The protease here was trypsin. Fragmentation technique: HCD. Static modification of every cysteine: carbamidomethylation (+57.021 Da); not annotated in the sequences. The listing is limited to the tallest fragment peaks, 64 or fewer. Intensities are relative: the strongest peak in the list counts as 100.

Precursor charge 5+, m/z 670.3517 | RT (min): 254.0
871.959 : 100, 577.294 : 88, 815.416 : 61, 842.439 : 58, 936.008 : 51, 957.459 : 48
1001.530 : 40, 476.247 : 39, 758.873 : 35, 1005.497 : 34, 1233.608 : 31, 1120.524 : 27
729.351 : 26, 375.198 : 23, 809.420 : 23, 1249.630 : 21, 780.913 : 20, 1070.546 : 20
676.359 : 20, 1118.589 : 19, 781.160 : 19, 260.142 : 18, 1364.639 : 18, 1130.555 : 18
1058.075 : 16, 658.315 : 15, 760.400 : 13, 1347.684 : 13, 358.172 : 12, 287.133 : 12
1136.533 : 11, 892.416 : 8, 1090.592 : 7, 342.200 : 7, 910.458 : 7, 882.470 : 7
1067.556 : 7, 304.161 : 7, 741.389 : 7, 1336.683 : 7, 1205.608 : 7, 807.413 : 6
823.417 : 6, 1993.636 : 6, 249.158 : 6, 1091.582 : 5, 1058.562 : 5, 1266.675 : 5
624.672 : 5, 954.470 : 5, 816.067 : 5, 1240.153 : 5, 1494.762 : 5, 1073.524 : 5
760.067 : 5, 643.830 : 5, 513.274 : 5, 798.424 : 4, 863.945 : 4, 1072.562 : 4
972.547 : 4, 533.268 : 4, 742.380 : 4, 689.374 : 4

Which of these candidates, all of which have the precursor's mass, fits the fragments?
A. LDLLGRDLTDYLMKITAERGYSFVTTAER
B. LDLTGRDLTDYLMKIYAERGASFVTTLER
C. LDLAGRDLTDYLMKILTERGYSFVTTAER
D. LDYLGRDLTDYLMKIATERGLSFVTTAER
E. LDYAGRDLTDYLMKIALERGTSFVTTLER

Answer: C
Count of matched b and y ions: 16 for A, 4 for B, 23 for C, 11 for D and 7 for E.

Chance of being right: 0.98
Explained peaks: 304.161 = y_2 | 375.198 = y_3 | 476.247 = y_4 | 577.294 = y_5 | 676.359 = y_6 | 823.417 = y_7 | 910.458 = y_8 | 1073.524 = y_9 | 1130.555 = y_10 | 643.830 = y_11^2 | 758.873 = y_13^2 | 815.416 = y_14^2 | 871.959 = y_15^2 | 936.008 = y_16^2 | 1001.530 = y_17^2 | 1058.075 = y_18^2 | 760.067 = y_19^3 | 342.200 = b_3 | 741.389 = b_7 | 1070.546 = b_10 | 1233.608 = b_11 | 842.439 = b_22^3 | 1336.683 = b_23^2 | 287.133 = y_2-NH3 | 358.172 = y_3-NH3 | 1494.762 = y_26-H2O^2 | 1205.608 = a_11 | 260.142 = internal MK